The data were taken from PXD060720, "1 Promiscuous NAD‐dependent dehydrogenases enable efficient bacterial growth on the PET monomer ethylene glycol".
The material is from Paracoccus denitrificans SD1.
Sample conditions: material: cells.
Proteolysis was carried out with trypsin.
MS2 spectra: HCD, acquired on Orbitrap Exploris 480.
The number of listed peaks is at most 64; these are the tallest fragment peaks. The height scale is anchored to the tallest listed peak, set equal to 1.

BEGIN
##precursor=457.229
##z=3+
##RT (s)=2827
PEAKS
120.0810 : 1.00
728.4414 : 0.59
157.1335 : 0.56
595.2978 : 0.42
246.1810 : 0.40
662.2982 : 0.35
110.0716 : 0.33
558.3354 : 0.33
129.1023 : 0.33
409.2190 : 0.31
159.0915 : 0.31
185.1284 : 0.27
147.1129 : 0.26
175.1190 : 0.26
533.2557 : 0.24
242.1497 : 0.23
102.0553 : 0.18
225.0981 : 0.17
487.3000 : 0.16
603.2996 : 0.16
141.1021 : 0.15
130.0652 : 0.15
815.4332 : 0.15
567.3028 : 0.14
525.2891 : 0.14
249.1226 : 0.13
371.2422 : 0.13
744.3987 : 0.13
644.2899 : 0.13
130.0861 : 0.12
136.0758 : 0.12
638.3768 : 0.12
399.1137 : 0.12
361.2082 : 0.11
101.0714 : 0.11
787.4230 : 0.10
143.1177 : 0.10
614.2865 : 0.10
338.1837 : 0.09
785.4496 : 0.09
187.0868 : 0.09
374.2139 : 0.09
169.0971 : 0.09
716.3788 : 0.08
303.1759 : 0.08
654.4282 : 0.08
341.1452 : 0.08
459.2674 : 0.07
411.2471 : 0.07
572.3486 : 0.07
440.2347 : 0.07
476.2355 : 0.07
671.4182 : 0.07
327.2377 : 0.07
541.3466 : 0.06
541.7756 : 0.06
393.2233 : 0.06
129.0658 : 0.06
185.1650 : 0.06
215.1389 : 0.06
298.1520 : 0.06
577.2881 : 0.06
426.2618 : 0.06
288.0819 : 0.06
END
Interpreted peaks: 102.0553 = E immonium | 110.0716 = H immonium | 129.1023 = y1-H2O | 130.0861 = y1-NH3 | 147.1129 = y1 | 159.0915 = W immonium | 225.0981 = b2 | 246.1810 = y2 | 288.0819 = internal GN(+0.98)D | 298.1520 = b5++ | 338.1837 = b3 | 361.2082 = y3 | 409.2190 = b4 | 476.2355 = y4 | 533.2557 = y5 | 567.3028 = a5 | 577.2881 = b5-H2O | 595.2978 = b5 | 644.2899 = y6-H2O | 662.2982 = y6
Rank 1: HSLAWIEGN(+0.98)DVK (confidence 99%)
Mods: deamidation on N9 | Share of listed intensity explained: 38% | Cleavages seen: 10 of 11 | Protein match: Succinate dehydrogenase flavoprotein subunit (sdhA, Q59661) | Protein positions: 558-569 | Observed mass: 1368.665 Da